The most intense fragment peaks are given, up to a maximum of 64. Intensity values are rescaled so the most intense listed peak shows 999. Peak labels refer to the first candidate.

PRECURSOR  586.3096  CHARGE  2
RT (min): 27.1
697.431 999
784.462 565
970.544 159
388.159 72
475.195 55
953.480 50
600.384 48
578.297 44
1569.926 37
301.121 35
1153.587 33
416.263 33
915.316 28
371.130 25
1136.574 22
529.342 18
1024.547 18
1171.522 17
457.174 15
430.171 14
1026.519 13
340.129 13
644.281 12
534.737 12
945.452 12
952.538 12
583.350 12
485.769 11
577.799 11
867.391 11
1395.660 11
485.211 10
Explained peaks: 416.26 = y3, 529.34 = y4, 600.38 = y5, 697.43 = y6, 784.46 = y7, 970.54 = y8, 485.77 = y8++, 388.16 = b3, 475.20 = b4, 583.35 = y5-NH3, 952.54 = y8-H2O, 371.13 = b3-NH3, 457.17 = b4-H2O, 867.39 = b8-NH3, 577.80 = precursor-NH3++, 485.21 = internal NWSP
Sequence: SNWSPALQIR, 99%
Chemical formula: C52H82N16O15 | Mass error: -8.5 ppm | Matched intensity: 85% | Bond coverage: 6 of 9 | Protein: E2 ubiquitin-conjugating enzyme (PDIGIT_LOCUS1473, A0A9W4U3A7) | Residues: 93-102 | Protein's organism: Periconia digitata | Precursor neutral mass: 1170.605 Da

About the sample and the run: The sample was prepared from Periconia digitata. Experimental condition: strain: Y3 (CNCM I-4278); material: mycelium. Protein cleavage by trypsin. Spectra were acquired on timsTOF Pro.